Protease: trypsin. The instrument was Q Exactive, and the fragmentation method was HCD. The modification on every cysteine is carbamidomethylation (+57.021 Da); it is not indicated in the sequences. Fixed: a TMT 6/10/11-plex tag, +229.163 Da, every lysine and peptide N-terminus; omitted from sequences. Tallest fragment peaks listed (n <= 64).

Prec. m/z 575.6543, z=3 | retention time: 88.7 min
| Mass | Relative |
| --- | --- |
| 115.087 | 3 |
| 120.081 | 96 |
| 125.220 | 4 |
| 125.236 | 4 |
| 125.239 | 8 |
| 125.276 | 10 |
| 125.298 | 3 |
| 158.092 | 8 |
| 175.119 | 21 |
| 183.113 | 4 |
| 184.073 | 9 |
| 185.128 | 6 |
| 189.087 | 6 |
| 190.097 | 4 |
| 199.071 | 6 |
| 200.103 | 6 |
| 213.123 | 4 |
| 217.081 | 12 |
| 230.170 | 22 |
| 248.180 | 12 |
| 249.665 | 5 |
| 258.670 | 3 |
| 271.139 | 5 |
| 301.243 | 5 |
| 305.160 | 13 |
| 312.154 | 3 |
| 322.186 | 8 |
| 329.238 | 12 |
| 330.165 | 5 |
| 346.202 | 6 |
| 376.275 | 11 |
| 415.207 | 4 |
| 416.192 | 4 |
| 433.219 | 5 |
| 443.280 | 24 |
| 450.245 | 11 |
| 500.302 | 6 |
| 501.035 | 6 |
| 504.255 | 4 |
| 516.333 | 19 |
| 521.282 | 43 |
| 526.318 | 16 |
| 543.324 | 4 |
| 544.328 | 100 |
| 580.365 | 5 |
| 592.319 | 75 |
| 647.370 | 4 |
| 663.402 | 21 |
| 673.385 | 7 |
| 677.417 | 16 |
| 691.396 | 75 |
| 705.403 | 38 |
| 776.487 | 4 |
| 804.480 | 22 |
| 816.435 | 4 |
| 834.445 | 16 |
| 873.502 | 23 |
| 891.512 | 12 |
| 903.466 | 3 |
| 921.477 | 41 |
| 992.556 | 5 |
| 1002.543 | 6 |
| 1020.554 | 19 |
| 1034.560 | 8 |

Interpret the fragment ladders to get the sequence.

The precursor sits at m/z 575.6543 with charge 3+, so the neutral mass is 1723.941 Da.

y ions: C-terminus first, starting mass water plus a proton (19.018):
y1 175.119: +156.101 = R
y2 322.186: +147.067 = F
y3 450.245: +128.059 = Q
y4 521.282: +71.037 = A
y5 592.319: +71.037 = A
y6 705.403: +113.084 = L/I
y7 834.445: +129.042 = E
y8 921.477: +87.032 = S
y9 1034.560: +113.083 = L/I
Whole peptide (MH+) minus the last y ion: 690.39 = residues left unassigned

The b ions, taken from the N-terminus, build up from a proton (1.007):
b1 329.238: +328.231 = V with the terminal +229.16
b2 443.280: +114.042 = N
b3 544.328: +101.048 = T
b4 691.396: +147.068 = F
b5 804.480: +113.084 = L/I
b6 891.512: +87.032 = S
b7 1020.554: +129.042 = E

Peptide matched to the spectrum: VNTFLSELAAQFR, computed mass 1723.946 Da. Telling L from I takes more than these masses.

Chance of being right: 0.99
Peak identities:
- imm F, 120.081
- y1-NH3, 158.092
- y1, 175.119
- int(LA), 185.128
- int(SE-CO), 189.087
- int(SE-H2O), 199.071
- int(AQ), 200.103
- int(SE), 217.081
- whole tag, 230.170
- int(AAQ), 271.139
- a1, 301.243
- y2-NH3, 305.160
- int(LSE-H2O), 312.154
- y2, 322.186
- b1, 329.238
- int(LSE), 330.165
- y3-NH3, 433.219
- b2, 443.280
- y3, 450.245
- y4-NH3, 504.255
- a3, 516.333
- y4, 521.282
- b3-H2O, 526.318
- b3, 544.328
- y5, 592.319
- a4, 663.402
- b4-H2O, 673.385
- b4, 691.396
- y6, 705.403
- a5, 776.487
- b5, 804.480
- y7-H2O, 816.435
- y7, 834.445
- b6-H2O, 873.502
- b6, 891.512
- y8-H2O, 903.466
- y8, 921.477
- a7, 992.556
- b7-H2O, 1002.543
- b7, 1020.554
- y9, 1034.560